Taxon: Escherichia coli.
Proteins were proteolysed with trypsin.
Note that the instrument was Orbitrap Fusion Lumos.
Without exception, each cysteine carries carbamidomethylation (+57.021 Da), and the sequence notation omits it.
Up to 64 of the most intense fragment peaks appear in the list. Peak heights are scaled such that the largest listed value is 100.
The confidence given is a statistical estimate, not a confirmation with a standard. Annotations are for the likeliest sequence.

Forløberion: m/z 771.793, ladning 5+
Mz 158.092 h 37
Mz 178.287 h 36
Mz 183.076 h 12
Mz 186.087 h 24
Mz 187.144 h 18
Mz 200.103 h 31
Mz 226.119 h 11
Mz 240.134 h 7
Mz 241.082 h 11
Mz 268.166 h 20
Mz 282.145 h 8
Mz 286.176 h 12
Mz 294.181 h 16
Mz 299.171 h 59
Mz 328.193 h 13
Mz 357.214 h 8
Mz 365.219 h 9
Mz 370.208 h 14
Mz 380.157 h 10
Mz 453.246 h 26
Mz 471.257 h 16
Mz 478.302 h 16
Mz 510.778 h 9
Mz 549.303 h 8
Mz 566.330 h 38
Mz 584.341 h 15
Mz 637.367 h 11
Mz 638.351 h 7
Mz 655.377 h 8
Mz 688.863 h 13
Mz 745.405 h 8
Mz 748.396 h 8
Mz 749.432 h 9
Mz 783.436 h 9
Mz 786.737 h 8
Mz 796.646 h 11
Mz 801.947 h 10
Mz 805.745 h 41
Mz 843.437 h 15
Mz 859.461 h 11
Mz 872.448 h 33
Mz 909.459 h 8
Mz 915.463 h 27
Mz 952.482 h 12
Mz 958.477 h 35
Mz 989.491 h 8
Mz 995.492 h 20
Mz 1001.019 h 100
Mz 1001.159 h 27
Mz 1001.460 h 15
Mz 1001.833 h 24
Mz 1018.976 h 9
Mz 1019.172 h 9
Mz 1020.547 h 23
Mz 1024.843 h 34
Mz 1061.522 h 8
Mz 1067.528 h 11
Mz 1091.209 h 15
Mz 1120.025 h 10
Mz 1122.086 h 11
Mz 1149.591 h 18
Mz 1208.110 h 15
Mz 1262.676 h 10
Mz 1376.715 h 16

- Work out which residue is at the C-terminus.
  K, that is, lysine.

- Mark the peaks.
  a2 158.092
b2 186.087
internal-AQ 200.103
internal-LAT-H2O 268.166
b3-NH3 282.145
internal-LAT 286.176
y2 294.181
b3 299.171
internal-ALAT 357.214
y3 365.219
b4 370.208
b5-H2O 453.246
b5 471.257
y4 478.302
y9^2 510.778
b6-H2O 566.330
b6 584.341
b7-H2O 637.367
b7-NH3 638.351
b7 655.377
y12^2 688.863
y13^2 745.405
y20^3 748.396
y6 749.432
b8 783.436
y21^3 786.737
y14^2 801.947
y22^3 805.745
y23^3 843.437
y15^2 859.461
y24^3 872.448
y25^3 915.463
y26^3 958.477
y18^2 1001.019
y27^3 1001.159
y9 1020.547
y28^3 1024.843
y29^3 1067.528
y30^3 1091.209
y20^2 1122.086
y10 1149.591
y22^2 1208.110
y11 1262.676
y12 1376.715

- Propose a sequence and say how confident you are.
  1) NALATIAQAQEESLGDNKPADDLLNLEGVDRDLAFK | almost certain

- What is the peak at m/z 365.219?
  Identity of m/z 365.219: y3 - the last 3 residues (AFK), charge 1+.

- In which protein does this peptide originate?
  Transcription termination/antitermination protein NusA (nusA, P0AFF8), residues 412 to 447.